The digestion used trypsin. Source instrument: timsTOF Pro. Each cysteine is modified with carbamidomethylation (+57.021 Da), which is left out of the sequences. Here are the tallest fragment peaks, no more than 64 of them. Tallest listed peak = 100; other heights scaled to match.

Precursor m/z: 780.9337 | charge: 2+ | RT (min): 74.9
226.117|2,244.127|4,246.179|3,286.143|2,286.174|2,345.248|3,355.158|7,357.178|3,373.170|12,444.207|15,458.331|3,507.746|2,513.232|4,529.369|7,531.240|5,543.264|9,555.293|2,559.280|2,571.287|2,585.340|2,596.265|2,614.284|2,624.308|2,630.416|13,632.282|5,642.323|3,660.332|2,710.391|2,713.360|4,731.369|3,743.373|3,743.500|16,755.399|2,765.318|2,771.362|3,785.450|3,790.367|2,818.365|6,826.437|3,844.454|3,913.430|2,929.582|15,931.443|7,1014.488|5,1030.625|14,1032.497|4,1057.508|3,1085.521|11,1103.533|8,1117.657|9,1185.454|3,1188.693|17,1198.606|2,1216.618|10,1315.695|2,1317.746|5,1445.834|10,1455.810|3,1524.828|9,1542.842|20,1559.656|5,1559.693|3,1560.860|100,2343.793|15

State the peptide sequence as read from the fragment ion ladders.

A precursor at m/z 780.9337 with charge 2+ means a neutral mass of 1559.853 Da.

y ions read from the C-terminal end; the starting point is water plus a proton (19.018):
y2 246.179: +227.161 = perhaps K + V (order unknown)
y3 345.248: +99.069 = V
y4 458.331: +113.083 = L/I
y5 529.369: +71.038 = A
y6 630.416: +101.047 = T
y7 743.500: +113.084 = L/I
y8 929.582: +186.082 = W
y9 1030.625: +101.043 = T
y10 1117.657: +87.032 = S
y11 1188.693: +71.036 = A
y12 1317.746: +129.053 = E
y13 1445.834: +128.088 = K
How far from the last y ion to MH+? 115.03 = D

Reading from the N-terminal end, the b series starts at a proton (1.007):
b2 244.127: +243.120 = perhaps D + K, or G + W, or R + S (order unknown)
b3 373.170: +129.043 = E
b4 444.207: +71.037 = A
b5 531.240: +87.033 = S
b6 632.282: +101.042 = T
b7 818.365: +186.083 = W
b8 931.443: +113.078 = L/I
b9 1032.497: +101.054 = T
b10 1103.533: +71.036 = A
b11 1216.618: +113.085 = L/I
b12 1315.695: +99.077 = V
From: last b ion; to: whole peptide (MH+ - H2O); difference: 227.15 = perhaps A + R, or K + V (order unknown)

These steps get as far as DKEASTWLTALV<gap 227.161>, leaving the gaps open. L = Leu or Ile.

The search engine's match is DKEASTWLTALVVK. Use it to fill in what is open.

VK accounts for the 227.161 gap (calc. 227.163).
Calculated mass 1559.856 Da; observed 1559.853 Da.

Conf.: near certain
Annotation: {"y2": 246.18, "y3": 345.25, "y4": 458.33, "y5": 529.37, "y6": 630.42, "y7": 743.50, "y8": 929.58, "y9": 1030.63, "y10": 1117.66, "y11": 1188.69, "y12": 1317.75, "y13": 1445.83, "b2": 244.13, "b3": 373.17, "b4": 444.21, "b5": 531.24, "b6": 632.28, "b7": 818.37, "b8": 931.44, "b9": 1032.50, "b10": 1103.53, "b11": 1216.62, "b12": 1315.70, "b2-H2O": 226.12, "b3-H2O": 355.16, "b5-H2O": 513.23, "b8-H2O": 913.43, "b9-H2O": 1014.49, "b9-H2O 2+": 507.75, "b10-H2O": 1085.52, "b10-H2O 2+": 543.26, "b11-H2O": 1198.61, "a7": 790.37, "precursor": 1560.86, "LTA internal": 286.17}